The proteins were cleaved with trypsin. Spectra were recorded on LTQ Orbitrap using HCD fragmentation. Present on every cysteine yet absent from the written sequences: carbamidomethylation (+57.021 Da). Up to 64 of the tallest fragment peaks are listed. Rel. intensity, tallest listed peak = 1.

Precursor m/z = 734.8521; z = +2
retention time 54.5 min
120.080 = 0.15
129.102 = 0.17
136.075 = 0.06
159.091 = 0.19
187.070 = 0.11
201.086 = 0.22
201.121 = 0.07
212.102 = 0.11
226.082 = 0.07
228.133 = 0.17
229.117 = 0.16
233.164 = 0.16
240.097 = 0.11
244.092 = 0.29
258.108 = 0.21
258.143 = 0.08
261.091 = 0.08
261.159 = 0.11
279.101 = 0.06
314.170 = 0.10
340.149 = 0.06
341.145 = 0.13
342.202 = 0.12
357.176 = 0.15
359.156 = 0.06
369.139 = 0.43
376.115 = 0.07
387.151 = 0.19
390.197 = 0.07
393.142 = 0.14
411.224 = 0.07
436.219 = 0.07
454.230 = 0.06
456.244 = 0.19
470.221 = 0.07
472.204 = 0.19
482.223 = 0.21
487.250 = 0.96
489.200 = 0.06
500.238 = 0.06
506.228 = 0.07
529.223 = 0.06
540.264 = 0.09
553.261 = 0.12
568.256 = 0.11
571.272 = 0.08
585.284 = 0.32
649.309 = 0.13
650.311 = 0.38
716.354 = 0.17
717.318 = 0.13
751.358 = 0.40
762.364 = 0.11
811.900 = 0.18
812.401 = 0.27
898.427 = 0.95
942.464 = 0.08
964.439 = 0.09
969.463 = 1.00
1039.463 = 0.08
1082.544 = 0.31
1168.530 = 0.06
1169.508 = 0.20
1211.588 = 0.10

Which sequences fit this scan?
EGAELAFTYPNEK
Assignment confidence: firm, 99%
Lower-ranked matches: n/a

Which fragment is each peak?
y3 +NEK 390.197
y4 +P 487.250
y5 +Y 650.311
y6 +T 751.358
y7 +F 898.427
y8 +A 969.463
y9 +L 1082.544
y10 +E 1211.588
b2 +EG 187.070
b3 +A 258.108
b4 +E 387.151
b5 +L 500.238
b6 +A 571.272
y1-H2O 129.102
y2-H2O 258.143
y4-NH3 470.221
b3-H2O 240.097
b4-H2O 369.139
b5-H2O 482.223
b6-H2O 553.261
b9-H2O 964.439
a4 359.156
AE internal 201.086
PN internal 212.102
NE-H2O internal 226.082
NE internal 244.092
AEL internal 314.170
PNE internal 341.145
immonium F 120.080
immonium Y 136.075

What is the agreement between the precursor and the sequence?
Calc. m/z 734.8514, error +1.0 ppm.

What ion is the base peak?
The peak at m/z 969.463 is assigned to y8, which represents the last 8 residues (AFTYPNEK), charge 1+.

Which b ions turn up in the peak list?
b2, b3, b4, b5 and b6.

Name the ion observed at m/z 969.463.
m/z: 969.463 | Ion: y8 | Description: the last 8 residues (AFTYPNEK), charge 1+